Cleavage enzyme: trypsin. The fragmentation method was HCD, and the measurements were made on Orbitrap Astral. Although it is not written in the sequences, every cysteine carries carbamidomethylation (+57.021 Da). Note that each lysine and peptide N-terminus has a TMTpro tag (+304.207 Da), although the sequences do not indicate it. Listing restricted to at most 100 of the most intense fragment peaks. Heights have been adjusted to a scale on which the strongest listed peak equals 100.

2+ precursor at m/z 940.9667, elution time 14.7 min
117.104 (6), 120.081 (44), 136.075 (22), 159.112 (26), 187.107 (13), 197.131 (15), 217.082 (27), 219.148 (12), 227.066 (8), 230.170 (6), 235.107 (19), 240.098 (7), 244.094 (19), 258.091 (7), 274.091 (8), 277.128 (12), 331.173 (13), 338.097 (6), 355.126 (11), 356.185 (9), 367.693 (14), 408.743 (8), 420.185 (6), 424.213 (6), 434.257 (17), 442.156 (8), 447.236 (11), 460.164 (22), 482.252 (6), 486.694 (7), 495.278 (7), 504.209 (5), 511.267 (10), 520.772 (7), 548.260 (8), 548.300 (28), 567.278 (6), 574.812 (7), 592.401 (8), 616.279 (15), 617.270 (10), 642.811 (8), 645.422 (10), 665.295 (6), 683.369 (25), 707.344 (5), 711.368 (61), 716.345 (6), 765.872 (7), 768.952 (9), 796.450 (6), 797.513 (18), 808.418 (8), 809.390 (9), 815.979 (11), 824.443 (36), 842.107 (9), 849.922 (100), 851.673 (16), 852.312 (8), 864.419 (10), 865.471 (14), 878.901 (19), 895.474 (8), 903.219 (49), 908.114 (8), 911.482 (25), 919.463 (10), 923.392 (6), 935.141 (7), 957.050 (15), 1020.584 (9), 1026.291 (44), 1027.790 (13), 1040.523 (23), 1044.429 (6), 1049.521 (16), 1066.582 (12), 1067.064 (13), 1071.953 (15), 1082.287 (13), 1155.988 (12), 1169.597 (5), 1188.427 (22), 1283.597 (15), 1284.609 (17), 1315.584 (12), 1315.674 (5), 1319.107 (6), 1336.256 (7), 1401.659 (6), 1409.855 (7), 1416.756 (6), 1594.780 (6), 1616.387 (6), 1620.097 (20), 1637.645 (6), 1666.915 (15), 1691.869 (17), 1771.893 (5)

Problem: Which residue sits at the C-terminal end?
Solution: Phenylalanine (F)

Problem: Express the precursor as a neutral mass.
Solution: Take the m/z, subtract 1.00728, multiply what remains by 2, and you get 1879.919 Da.

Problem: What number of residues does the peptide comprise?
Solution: Residue count: 13.

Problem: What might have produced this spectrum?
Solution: ENYLSEQDFVSVF [0.99]

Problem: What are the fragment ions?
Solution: b3+ at 711.368 | imm F at 120.081 | b4+ at 824.443 | b2+ at 548.300 | a3+ at 683.369 | b5+ at 911.482 | b6+ at 1040.523 | imm Y at 136.075 | internal SEQD at 460.164 | b8+ isotope at 1284.609 | b1+ at 434.257 | b8+ at 1283.597 | a4+ at 796.450

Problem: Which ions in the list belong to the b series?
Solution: b1, b2, b3, b4, b5, b6 and b8.

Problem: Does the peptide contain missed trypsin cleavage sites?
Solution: No, none.

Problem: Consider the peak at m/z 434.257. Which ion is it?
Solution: The peak at m/z 434.257 comes from b1+, that is, the first residue (E), charge 1+.